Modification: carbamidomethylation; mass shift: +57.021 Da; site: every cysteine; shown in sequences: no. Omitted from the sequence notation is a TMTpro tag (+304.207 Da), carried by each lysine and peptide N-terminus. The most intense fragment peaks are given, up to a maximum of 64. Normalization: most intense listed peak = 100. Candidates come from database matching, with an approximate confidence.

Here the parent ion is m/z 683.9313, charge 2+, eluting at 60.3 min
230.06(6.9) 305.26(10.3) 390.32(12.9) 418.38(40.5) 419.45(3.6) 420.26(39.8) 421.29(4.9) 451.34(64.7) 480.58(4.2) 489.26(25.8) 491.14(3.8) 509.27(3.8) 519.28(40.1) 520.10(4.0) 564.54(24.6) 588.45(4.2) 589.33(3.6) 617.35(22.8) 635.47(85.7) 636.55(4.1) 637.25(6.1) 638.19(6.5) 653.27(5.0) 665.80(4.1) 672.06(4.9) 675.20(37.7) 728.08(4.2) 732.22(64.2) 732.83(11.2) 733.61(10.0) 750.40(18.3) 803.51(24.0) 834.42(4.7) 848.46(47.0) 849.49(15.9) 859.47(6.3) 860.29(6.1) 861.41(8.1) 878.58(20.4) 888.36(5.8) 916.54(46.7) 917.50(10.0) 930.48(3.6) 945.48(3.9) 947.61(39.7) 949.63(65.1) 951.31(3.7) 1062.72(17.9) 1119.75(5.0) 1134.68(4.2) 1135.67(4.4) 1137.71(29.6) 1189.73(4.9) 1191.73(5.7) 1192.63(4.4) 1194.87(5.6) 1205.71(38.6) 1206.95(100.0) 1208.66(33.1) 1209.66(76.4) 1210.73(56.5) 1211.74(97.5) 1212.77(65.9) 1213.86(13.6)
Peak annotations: y1+ = 451.34 | y2+ = 564.54 | y3+ = 635.47 | y4+ = 750.40 | y5+ = 878.58 | y6+ = 949.63 | b1+ = 418.38 | b2+ = 489.26 | b3+ = 617.35 | b4+ = 732.22 | b5+ = 803.51 | b6+ = 916.54 | y5-NH3+ = 861.41 | a1+ = 390.32 | parent-H2O++ = 675.20 | b1+ isotope = 419.45 | y3+ isotope = 636.55 | b6+ isotope = 917.50
Shortlist:
- LAQDALK (prob. 0.98)
PTMs: only the fixed ones | Monoisotopic mass: 1365.8477 Da | Precursor error: +0.3 ppm | Intensity explained: 40% | Bonds covered: 6 of 6 | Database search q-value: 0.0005 | Neutral mass: 1365.848 Da

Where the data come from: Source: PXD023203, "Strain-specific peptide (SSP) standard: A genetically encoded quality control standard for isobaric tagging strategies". The sample derives from Mus musculus. Sample conditions: material: liver; mixed channels: liver from 8 mouse strains (129S1/SvImJ, A/J, C57BL/6J, CAST/EiJ, NOD/ShiLtJ, NZO/HlLtJ, PWK/PhJ, WSB/EiJ). The enzyme used for digestion was trypsin. MS instrument: Orbitrap Eclipse | fragmentation: CID. The fragment scans are low resolution (about ±0.5 m/z).